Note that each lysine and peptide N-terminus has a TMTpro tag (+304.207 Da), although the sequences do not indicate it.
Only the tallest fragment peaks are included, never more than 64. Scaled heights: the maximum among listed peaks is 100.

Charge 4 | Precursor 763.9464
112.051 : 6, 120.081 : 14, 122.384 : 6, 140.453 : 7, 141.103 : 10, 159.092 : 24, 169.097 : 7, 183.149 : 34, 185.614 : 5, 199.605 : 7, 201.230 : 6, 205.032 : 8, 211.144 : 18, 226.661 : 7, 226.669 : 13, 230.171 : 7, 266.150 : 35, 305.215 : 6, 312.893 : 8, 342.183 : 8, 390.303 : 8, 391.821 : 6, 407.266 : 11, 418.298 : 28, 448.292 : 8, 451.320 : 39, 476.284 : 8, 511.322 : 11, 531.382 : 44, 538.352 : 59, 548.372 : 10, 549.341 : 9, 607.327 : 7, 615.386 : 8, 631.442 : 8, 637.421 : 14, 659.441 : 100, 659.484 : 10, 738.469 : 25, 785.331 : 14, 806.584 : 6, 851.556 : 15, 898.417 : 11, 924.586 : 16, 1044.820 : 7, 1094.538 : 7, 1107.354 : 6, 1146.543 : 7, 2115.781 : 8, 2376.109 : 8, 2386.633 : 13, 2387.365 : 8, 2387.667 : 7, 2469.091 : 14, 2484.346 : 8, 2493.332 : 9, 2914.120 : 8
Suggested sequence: LLQPPAPIMPLDTNWPLLTVSK
Reliability: 90%
Mods: only the fixed ones | Theoretical neutral mass: 3051.7692 Da | Mass error: -4.2 ppm | Cleavages seen: 9 of 21 | Organism: Homo sapiens | Precursor neutral mass: 3051.756 Da
Ion assignments:
112.051 : 6 ?, 120.081 : 14 ?, 122.384 : 6 ?, 140.453 : 7 ?, 141.103 : 10 int. PA-CO, 159.092 : 24 W immonium, 169.097 : 7 int. PA, 183.149 : 34 int. PI-CO, 185.614 : 5 ?, 199.605 : 7 ?, 201.230 : 6 ?, 205.032 : 8 ?, 211.144 : 18 int. PI, 226.661 : 7 ?, 226.669 : 13 ?, 230.171 : 7 ?, 266.150 : 35 int. PPA, 305.215 : 6 whole tag, 312.893 : 8 ?, 342.183 : 8 int. PIM, 390.303 : 8 a1, 391.821 : 6 ?, 407.266 : 11 ?, 418.298 : 28 b1, 448.292 : 8 ?, 451.320 : 39 y1, 476.284 : 8 int. PPAPI, 511.322 : 11 ?, 531.382 : 44 b2, 538.352 : 59 y2, 548.372 : 10 ?, 549.341 : 9 ?, 607.327 : 7 int. PPAPIM, 615.386 : 8 y8-H2O 2+, 631.442 : 8 a3, 637.421 : 14 y3, 659.441 : 100 b3, 659.484 : 10 ?, 738.469 : 25 y4, 785.331 : 14 ?, 806.584 : 6 ?, 851.556 : 15 y5, 898.417 : 11 ?, 924.586 : 16 b6, 1044.820 : 7 ?, 1094.538 : 7 ?, 1107.354 : 6 ?, 1146.543 : 7 ?, 2115.781 : 8 ?, 2376.109 : 8 ?, 2386.633 : 13 ?, 2387.365 : 8 ?, 2387.667 : 7 ?, 2469.091 : 14 ?, 2484.346 : 8 ?, 2493.332 : 9 ?, 2914.120 : 8 ?

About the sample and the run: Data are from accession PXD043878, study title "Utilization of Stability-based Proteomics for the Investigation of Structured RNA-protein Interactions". Material from Homo sapiens was analysed. Sample details: strain: LNCaP; material: nuclear lysate. Proteins were cut into peptides with trypsin. Spectra were acquired by HCD fragmentation; the instrument was Orbitrap Exploris 480.